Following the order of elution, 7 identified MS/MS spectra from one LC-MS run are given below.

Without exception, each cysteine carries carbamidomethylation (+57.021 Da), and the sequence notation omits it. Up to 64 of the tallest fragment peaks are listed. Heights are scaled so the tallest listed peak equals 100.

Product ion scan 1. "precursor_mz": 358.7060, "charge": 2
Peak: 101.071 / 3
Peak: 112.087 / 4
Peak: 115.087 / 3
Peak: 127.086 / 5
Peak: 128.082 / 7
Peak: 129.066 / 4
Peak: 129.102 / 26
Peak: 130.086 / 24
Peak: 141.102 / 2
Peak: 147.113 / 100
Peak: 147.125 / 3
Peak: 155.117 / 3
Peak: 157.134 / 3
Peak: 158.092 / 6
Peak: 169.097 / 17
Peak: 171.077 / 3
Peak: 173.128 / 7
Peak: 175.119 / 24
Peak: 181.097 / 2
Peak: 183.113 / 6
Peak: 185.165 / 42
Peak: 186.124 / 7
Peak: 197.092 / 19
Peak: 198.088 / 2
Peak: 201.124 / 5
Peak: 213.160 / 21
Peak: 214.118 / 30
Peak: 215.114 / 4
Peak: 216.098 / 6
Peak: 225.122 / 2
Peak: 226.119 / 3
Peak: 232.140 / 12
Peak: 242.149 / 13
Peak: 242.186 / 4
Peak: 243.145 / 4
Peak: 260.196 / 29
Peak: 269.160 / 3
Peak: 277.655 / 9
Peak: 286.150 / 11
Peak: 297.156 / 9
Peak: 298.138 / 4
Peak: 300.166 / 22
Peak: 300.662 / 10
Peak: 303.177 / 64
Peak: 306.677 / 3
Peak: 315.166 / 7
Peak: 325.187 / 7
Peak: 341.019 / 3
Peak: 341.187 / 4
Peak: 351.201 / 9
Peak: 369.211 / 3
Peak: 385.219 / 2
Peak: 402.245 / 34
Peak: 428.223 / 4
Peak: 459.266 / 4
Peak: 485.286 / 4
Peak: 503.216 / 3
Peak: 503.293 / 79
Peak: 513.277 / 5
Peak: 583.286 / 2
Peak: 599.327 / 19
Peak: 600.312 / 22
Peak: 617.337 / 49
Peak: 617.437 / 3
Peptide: VNTVAGR
Reliability: 0.99
Peak annotations: 175.12 (y1) | 232.14 (y2) | 303.18 (y3) | 402.25 (y4) | 503.29 (y5) | 617.34 (y6) | 214.12 (b2) | 315.17 (b3) | 158.09 (y1-NH3) | 215.11 (y2-NH3) | 286.15 (y3-NH3) | 385.22 (y4-NH3) | 485.29 (y5-H2O) | 243.15 (y5-H2O^2) | 599.33 (y6-H2O) | 600.31 (y6-NH3) | 300.17 (y6-H2O^2) | 197.09 (b2-NH3) | 297.16 (b3-H2O) | 298.14 (b3-NH3) | 186.12 (a2) | 101.07 (int AG-CO) | 129.07 (int AG) | 173.13 (int TV-CO) | 183.11 (int TV-H2O) | 198.09 (int NT-H2O) | 201.12 (int TV) | 216.10 (int NT) | 112.09 (imm R-NH3)

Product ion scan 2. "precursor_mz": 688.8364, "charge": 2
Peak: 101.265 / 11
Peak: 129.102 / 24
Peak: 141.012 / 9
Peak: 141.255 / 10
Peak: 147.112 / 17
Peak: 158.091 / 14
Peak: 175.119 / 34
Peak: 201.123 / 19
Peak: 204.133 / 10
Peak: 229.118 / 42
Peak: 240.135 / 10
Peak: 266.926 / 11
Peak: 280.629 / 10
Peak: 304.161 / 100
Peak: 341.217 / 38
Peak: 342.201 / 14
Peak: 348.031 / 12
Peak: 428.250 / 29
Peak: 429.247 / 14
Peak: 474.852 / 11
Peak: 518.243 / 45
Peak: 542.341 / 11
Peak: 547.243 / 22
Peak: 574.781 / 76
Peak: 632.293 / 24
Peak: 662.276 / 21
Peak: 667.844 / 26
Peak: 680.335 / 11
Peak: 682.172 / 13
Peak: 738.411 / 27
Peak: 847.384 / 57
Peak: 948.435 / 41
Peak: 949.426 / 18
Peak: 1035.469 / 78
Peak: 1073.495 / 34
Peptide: LDISTGKDQDER
Reliability: 0.99
Peak annotations: 175.12 (y1) | 304.16 (y2) | 547.24 (y4) | 662.28 (y5) | 847.38 (y7) | 948.44 (y8) | 1035.47 (y9) | 518.24 (y9^2) | 574.78 (y10^2) | 632.29 (y11^2) | 229.12 (b2) | 342.20 (b3) | 1073.50 (b10) | 158.09 (y1-NH3) | 201.12 (a2)

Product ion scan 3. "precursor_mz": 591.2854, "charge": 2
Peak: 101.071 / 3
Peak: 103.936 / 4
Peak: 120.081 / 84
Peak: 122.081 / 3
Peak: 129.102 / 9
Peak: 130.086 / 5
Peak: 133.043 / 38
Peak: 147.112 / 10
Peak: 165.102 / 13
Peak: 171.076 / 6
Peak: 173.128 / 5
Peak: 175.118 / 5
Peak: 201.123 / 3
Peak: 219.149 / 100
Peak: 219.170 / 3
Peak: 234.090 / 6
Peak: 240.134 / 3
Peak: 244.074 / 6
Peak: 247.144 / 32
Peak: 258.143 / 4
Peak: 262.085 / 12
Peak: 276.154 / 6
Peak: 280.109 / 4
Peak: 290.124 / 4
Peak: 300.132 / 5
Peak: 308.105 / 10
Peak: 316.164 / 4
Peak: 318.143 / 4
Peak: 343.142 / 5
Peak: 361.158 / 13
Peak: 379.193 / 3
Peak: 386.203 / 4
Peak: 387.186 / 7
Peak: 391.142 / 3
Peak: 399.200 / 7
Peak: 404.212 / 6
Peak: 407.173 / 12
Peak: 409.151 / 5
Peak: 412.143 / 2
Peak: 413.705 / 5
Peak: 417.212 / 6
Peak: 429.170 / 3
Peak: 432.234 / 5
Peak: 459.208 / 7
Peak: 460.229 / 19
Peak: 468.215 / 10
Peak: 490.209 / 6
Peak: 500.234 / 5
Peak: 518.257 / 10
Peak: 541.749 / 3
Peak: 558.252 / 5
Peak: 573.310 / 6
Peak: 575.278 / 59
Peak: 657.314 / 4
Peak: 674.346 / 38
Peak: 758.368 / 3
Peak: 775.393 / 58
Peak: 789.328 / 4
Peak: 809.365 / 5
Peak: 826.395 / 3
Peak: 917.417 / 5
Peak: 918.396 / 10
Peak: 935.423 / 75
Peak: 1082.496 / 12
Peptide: VFCTVGNQEK
Reliability: 0.99
Peak annotations: 147.11 (y1) | 276.15 (y2) | 404.21 (y3) | 518.26 (y4) | 575.28 (y5) | 674.35 (y6) | 775.39 (y7) | 935.42 (y8) | 468.22 (y8^2) | 1082.50 (y9) | 541.75 (y9^2) | 247.14 (b2) | 407.17 (b3) | 129.10 (y1-H2O) | 130.09 (y1-NH3) | 258.14 (y2-H2O) | 386.20 (y3-H2O) | 387.19 (y3-NH3) | 558.25 (y5-NH3) | 657.31 (y6-NH3) | 758.37 (y7-NH3) | 379.19 (y7-H2O^2) | 917.42 (y8-H2O) | 918.40 (y8-NH3) | 459.21 (y8-H2O^2) | 490.21 (b4-H2O) | 219.15 (a2) | 173.13 (int TV-CO) | 201.12 (int TV) | 234.09 (int CT-CO) | 244.07 (int CT-H2O) | 262.09 (int CT) | 280.11 (int FC-CO) | 300.13 (int GNQ) | 308.11 (int FC) | 391.14 (int FCT-H2O) | 399.20 (int VGNQ) | 409.15 (int FCT) | 429.17 (int GNQE) | 101.07 (imm Q) | 120.08 (imm F) | 133.04 (imm C(cam))

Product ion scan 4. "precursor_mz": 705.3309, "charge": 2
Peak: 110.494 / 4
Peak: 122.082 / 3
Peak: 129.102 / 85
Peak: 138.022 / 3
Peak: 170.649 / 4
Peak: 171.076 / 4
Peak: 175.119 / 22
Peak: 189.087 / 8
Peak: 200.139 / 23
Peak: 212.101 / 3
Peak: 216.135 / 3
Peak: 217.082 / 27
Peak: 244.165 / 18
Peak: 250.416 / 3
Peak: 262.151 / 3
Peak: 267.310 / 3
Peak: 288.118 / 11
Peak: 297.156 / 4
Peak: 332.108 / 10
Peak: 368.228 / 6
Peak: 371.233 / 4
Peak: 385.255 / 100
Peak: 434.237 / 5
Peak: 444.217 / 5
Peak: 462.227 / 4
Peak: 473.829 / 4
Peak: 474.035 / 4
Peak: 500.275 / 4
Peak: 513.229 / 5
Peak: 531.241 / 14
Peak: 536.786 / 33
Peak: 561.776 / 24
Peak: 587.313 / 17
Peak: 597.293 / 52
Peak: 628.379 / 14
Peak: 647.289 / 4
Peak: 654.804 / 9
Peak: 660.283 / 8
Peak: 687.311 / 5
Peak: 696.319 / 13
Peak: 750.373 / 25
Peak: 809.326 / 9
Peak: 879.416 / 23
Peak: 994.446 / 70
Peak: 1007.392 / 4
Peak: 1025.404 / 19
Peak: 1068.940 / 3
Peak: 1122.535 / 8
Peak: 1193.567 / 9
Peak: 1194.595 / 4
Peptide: TDAKDEYSDPIR
Reliability: 0.99
Peak annotations: 175.12 (y1) | 385.26 (y3) | 587.31 (y5) | 750.37 (y6) | 879.42 (y7) | 994.45 (y8) | 1122.54 (y9) | 561.78 (y9^2) | 1193.57 (y10) | 597.29 (y10^2) | 654.80 (y11^2) | 217.08 (b2) | 288.12 (b3) | 531.24 (b5) | 660.28 (b6) | 1025.40 (b9) | 368.23 (y3-NH3) | 513.23 (b5-H2O) | 1007.39 (b9-H2O) | 189.09 (a2) | 696.32 (parent-H2O^2) | 200.14 (int AK)

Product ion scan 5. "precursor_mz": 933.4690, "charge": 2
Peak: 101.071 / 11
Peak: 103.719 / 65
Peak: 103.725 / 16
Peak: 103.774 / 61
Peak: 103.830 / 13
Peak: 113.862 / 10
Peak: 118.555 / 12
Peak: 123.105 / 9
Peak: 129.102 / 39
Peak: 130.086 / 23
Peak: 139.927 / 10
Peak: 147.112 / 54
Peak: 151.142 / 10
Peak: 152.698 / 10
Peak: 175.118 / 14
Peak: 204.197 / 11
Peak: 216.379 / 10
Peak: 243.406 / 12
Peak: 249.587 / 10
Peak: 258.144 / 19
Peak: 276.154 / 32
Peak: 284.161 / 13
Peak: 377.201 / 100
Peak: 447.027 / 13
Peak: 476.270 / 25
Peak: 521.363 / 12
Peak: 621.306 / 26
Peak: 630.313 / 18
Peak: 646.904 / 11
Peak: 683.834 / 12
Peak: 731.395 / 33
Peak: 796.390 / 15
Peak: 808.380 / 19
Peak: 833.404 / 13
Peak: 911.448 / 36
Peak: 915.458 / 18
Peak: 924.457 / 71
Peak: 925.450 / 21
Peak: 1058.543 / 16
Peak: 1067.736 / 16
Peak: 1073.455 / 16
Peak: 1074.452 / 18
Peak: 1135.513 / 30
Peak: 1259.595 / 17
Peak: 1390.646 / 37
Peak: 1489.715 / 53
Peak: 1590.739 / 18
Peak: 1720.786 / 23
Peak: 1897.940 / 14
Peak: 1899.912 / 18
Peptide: LSTATTRPTEGGSMVTEK
Reliability: 0.90
Peak annotations: 147.11 (y1) | 276.15 (y2) | 377.20 (y3) | 476.27 (y4) | 808.38 (y8) | 1135.51 (y11) | 833.40 (y16^2) | 731.40 (b7) | 1058.54 (b10) | 630.31 (b13^2) | 1390.65 (b14) | 1489.72 (b15) | 129.10 (y1-H2O) | 130.09 (y1-NH3) | 258.14 (y2-H2O) | 284.16 (b3-H2O) | 621.31 (b13-H2O^2) | 924.46 (parent-H2O^2)

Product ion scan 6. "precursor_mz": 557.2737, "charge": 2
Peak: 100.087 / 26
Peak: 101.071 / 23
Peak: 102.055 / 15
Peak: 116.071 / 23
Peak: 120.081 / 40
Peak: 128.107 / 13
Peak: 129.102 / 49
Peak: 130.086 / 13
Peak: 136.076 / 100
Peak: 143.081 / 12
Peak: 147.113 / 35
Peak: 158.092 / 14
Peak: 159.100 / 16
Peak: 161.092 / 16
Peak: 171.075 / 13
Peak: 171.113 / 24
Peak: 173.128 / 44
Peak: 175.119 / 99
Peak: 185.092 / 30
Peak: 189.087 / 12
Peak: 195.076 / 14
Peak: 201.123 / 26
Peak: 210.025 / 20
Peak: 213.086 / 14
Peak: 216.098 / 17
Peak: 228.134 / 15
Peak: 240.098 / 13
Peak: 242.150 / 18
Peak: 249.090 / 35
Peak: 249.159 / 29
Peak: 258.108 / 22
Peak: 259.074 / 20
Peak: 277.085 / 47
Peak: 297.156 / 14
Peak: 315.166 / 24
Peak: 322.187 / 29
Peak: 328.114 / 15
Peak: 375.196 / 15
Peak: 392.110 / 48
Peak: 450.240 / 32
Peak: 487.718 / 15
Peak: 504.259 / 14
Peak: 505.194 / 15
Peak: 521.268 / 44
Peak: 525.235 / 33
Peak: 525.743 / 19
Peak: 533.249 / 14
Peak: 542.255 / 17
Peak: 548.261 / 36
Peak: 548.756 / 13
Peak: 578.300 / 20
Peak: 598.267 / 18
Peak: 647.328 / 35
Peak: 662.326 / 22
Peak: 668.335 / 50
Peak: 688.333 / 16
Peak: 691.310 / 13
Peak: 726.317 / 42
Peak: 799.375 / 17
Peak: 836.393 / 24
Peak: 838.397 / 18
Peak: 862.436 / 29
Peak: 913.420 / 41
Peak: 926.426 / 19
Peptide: VTNMFATSSR
Reliability: 0.99
Peak annotations: 175.12 (y1) | 521.27 (y5) | 668.34 (y6) | 799.38 (y7) | 913.42 (y8) | 201.12 (b2) | 315.17 (b3) | 158.09 (y1-NH3) | 297.16 (b3-H2O) | 173.13 (a2) | 548.26 (parent-H2O^2) | 548.76 (parent-NH3^2) | 120.08 (imm F)

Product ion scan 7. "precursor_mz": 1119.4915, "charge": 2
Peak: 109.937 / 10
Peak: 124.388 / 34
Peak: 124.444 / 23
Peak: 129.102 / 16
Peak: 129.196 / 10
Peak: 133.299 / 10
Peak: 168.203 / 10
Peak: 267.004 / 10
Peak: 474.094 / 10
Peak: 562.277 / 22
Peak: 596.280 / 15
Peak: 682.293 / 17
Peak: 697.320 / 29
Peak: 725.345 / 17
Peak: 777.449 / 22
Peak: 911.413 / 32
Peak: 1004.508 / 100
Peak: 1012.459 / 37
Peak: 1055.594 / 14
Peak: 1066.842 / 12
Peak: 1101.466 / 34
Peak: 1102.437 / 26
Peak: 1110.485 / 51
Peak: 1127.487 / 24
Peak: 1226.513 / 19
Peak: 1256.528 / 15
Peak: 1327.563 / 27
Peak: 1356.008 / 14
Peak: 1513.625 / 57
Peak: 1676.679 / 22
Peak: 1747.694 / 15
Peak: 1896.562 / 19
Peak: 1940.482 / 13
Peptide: KSSSTAYGEAEDSEVTSGGYGR
Reliability: 0.90
Peak annotations: 596.28 (y6) | 697.32 (y7) | 1012.46 (y10) | 1127.49 (y11) | 1256.53 (y12) | 1327.56 (y13) | 1513.63 (y15) | 1676.68 (y16) | 562.28 (b6) | 725.35 (b7) | 1226.51 (b12) | 1110.49 (parent-H2O^2)

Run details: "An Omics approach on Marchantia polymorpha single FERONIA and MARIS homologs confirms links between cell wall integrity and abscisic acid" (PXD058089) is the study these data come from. The sample originates from Marchantia polymorpha. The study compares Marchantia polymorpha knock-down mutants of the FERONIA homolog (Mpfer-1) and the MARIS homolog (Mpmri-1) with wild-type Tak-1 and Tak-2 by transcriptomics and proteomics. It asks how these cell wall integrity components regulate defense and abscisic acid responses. Thalli with rhizoids ground, urea/DTT extraction, chloroform-methanol precipitation, trypsin digest; pooled library SCX StageTip fractionation; EASY-nLC 1200 C18 nanoLC, Q Exactive Plus, data-dependent Top15 HCD. Proteins were digested with trypsin. Instrument: Q Exactive Plus (fragmentation by HCD).